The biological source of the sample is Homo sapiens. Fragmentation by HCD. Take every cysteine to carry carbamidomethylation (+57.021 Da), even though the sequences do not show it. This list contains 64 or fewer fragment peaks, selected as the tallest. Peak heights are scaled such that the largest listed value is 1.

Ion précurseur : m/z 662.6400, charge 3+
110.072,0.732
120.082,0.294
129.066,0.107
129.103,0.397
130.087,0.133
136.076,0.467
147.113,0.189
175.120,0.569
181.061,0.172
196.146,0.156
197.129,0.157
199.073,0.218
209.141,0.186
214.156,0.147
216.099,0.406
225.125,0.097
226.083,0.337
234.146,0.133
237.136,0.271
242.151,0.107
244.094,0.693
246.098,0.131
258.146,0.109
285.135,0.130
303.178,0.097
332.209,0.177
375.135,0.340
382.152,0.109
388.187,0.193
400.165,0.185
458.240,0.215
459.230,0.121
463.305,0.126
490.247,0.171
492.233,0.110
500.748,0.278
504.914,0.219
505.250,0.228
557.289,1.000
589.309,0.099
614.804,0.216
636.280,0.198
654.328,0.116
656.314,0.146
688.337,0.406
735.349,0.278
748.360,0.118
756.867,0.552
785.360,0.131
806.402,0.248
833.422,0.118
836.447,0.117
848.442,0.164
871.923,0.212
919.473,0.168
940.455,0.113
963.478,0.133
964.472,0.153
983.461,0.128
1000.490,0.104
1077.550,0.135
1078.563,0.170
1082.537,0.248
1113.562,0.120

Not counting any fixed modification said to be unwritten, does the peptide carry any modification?
No modifications to list.

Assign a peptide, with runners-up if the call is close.
NEMVHFDLPGQEERER (prob. 0.90)

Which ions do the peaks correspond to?
* 110.072 = Imm-H
* 120.082 = Imm-F
* 175.120 = y1
* 209.141 = internal-VH-CO
* 216.099 = a2
* 226.083 = b2-H2O
* 237.136 = internal-VH
* 244.094 = b2
* 285.135 = internal-HF
* 375.135 = b3
* 400.165 = internal-HFD
* 492.233 = y8-NH3 2+
* 500.748 = y8 2+
* 557.289 = y9 2+
* 589.309 = y4
* 614.804 = y10 2+
* 688.337 = y11 2+
* 748.360 = y12-NH3 2+
* 756.867 = y12 2+
* 806.402 = y13 2+
* 871.923 = y14 2+
* 983.461 = y8-NH3
* 1000.490 = y8
* 1113.562 = y9

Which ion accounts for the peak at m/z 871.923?
What appears at m/z 871.923 is y14 2+, namely the last 14 residues (MVHFDLPGQEERER), charge 2+.

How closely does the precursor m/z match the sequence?
The m/z calculates to 662.6427, so the error is -4.0 ppm.